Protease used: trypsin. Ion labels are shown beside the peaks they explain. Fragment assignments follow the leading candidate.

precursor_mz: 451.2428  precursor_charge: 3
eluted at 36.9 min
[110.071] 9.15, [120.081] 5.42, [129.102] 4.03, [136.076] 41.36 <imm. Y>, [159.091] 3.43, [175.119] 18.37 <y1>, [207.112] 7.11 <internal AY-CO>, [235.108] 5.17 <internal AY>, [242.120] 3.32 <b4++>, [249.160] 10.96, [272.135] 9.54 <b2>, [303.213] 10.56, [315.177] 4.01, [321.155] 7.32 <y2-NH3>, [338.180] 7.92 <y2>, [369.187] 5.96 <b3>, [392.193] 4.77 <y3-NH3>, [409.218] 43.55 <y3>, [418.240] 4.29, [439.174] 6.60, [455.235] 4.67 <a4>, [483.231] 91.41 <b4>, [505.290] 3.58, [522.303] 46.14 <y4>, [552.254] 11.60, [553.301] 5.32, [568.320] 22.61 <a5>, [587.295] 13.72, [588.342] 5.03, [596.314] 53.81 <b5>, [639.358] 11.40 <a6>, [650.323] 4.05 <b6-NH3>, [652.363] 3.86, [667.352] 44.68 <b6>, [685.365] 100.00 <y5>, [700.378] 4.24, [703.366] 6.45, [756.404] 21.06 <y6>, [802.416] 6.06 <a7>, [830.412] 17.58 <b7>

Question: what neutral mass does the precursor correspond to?
Evaluating 3 × (m/z − 1.00728) gives 1350.707 Da.

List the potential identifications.
RDPNLAYIAYR
Est. probability: 99%
Runners-up: nothing close

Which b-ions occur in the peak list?
b2, b3, b4, b5, b6 and b7.

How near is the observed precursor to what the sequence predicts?
The error is +1.6 ppm, given a calculated m/z of 451.2421.

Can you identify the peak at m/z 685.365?
That's y5 at m/z 685.365, in other words the last 5 residues (YIAYR), charge 1+.

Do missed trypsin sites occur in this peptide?
Missed cleavages: 1; C-terminal to R1.